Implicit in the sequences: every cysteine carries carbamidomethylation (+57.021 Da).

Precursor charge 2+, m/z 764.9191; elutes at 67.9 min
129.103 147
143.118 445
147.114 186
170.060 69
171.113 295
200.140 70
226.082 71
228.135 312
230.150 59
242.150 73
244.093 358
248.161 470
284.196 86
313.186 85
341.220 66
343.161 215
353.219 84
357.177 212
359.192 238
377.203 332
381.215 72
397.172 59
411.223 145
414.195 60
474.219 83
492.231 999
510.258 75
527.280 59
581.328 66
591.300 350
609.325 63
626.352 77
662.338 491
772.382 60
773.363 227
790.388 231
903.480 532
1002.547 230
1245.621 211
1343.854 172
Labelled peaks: 147.114 = y1 +K; 248.161 = y2 +T; 377.203 = y3 +E; 492.231 = y4 +N[+0.9840]; 591.300 = y5 +V; 662.338 = y6 +A; 790.388 = y7 +Q; 903.480 = y8 +L; 1002.547 = y9 +V; 171.113 = b2 +GL; 284.196 = b3 +L; 527.280 = b5 +NE; 626.352 = b6 +V; 129.103 = y1-H2O; 230.150 = y2-H2O; 359.192 = y3-H2O; 474.219 = y4-H2O; 772.382 = y7-H2O; 773.363 = y7-NH3; 381.215 = b4-NH3; 510.258 = b5-NH3; 609.325 = b6-NH3; 143.118 = a2; 200.140 = internal LN-CO; 226.082 = internal NE-H2O; 228.135 = internal LN; 242.150 = internal LQ; 244.093 = internal NE; 313.186 = internal LQA; 341.220 = internal LLN; 343.161 = internal NEV; 357.177 = internal LNE
Suggested sequence: GLLNEVLQAVN[+0.9840]ETK
Conf.: high, 99%
Other contenders: none
Theoretical neutral mass: 1527.8144 Da
Precursor mass error: +6.0 ppm
Explained intensity: 89%
Backbone bonds with an ion: 11 of 13
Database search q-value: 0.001
Source protein: GTP pyrophosphokinase (relA, O54408)
Protein positions: 670-683
Taxon: Bacillus subtilis
Stretches of unproven order: G1-L2, N4-E5

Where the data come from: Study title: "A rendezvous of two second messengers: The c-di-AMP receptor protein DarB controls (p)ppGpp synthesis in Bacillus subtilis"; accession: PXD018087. Derived from Bacillus subtilis subsp. subtilis str. 168. Conditions of this sample: strain: 168; material: affinity pull-down eluate; extract: SDS-PAGE gel band, in-gel trypsin digest. For digestion, trypsin was used. Acquired with HCD fragmentation.